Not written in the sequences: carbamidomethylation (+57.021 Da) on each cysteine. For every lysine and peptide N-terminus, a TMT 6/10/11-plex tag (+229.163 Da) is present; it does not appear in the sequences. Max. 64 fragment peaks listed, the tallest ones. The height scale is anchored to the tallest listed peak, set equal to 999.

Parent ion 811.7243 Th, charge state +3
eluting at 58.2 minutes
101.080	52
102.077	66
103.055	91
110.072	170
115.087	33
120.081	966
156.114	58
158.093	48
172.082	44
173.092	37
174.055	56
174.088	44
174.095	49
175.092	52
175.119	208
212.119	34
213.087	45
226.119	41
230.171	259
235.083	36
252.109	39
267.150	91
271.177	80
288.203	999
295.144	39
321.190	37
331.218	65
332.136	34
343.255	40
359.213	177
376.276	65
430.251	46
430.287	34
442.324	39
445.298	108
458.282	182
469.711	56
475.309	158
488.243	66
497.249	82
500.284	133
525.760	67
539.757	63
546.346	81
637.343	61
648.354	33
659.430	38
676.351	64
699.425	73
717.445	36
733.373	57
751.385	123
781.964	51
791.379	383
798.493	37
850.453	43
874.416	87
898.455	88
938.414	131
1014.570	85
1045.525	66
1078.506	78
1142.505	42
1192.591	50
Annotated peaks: {"Imm-H": 110.072, "Imm-F": 120.081, "y1-NH3": 158.093, "y1": 175.119, "internal PD": 213.087, "cleaved tag": 230.171, "internal NH": 252.109, "internal FF-CO": 267.150, "y2-NH3": 271.177, "y2": 288.203, "internal FF": 295.144, "a1": 331.218, "b1": 359.213, "a2": 430.287, "b2": 458.282, "y4": 500.284, "y5": 637.343, "a3": 648.354, "b3": 676.351, "y6-H2O": 733.373, "y6": 751.385, "b4": 791.379, "b5-CH4SO": 874.416, "y7": 898.455, "b5": 938.414, "y8": 1045.525, "b7-CH4SO": 1078.506, "b7": 1142.505, "y9": 1192.591}
Best hit: EVW[Dioxidation]DM[Oxidation]FGVFFFNHPDLR [strong]
Chemical formula: C112[13C]4H158N25[15N]O30S
Calculated mass: 2432.1462 Da
Precursor error: +2.0 ppm
Protein: NADH dehydrogenase [ubiquinone] iron-sulfur protein 3, mitochondrial (Ndufs3, Q9DCT2)
Location: 168-184
Precursor neutral mass: 2432.151 Da
Order not fixed by the main ion series: F6-G7, P14-D15

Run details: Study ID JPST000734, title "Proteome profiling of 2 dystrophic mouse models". The sample was taken from Mus musculus. The sample: strain: C57BL/6 background; material: tibialis anterior muscle; health: mixed: healthy and Duchenne muscular dystrophy models; time: 80 weeks of age; multiplexed genotypes: wild type, mdx, mdx52 (3 mice each); fraction: IEF fraction 41. Digest: trypsin. Spectra were acquired by HCD fragmentation; the instrument was Q Exactive.